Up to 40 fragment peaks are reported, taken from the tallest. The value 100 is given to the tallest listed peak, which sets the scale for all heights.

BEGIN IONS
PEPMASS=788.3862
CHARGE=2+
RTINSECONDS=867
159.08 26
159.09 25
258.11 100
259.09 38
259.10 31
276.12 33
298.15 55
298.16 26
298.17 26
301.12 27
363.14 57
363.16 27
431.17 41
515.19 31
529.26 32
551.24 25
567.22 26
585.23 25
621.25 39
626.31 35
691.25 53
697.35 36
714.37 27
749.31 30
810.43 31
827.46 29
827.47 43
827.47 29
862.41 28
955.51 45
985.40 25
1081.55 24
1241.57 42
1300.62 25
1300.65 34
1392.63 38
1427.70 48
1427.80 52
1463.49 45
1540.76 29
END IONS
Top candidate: WKVDNALQSGNSQE
Conf.: 90%
Mods: none
Formula: C66H102N20O25
Intensity explained: 48%
Bonds covered: 6 of 13
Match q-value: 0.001
Neutral mass: 1574.758 Da
Stretches of unproven order: W1-D4, N5-A6, S9-N11, Q13-E14
Peak identities: {"159.09": "immonium W", "258.11": "y_2-H2O", "259.09": "y_2-NH3", "276.12": "y_2", "298.15": "b_2-NH3", "301.12": "internal DNA", "363.16": "y_3", "529.26": "b_4", "621.25": "y_6", "626.31": "b_5-NH3", "697.35": "b_6-NH3", "714.37": "b_6", "749.31": "y_7", "810.43": "b_7-NH3", "827.46": "b_7", "862.41": "y_8", "955.51": "b_8", "1081.55": "b_10-H2O", "1300.62": "b_12"}

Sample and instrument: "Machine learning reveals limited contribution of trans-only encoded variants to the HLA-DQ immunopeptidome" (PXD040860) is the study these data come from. This one is from Homo sapiens. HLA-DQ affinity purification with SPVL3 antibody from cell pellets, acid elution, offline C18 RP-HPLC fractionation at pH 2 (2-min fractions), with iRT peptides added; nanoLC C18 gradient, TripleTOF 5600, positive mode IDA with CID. Sample details: run type: fraction series; strain: IHW09075; material: HLA-homozygous B lymphoblastoid cells; medium: RPMI with 15% fetal bovine serum and sodium pyruvate; extract: HLA-DQ-bound peptides (SPVL3 antibody affinity eluate); fraction: RP-HPLC fraction 20. No digest: the peptides were measured without adding a protease. Acquired on TripleTOF 5600.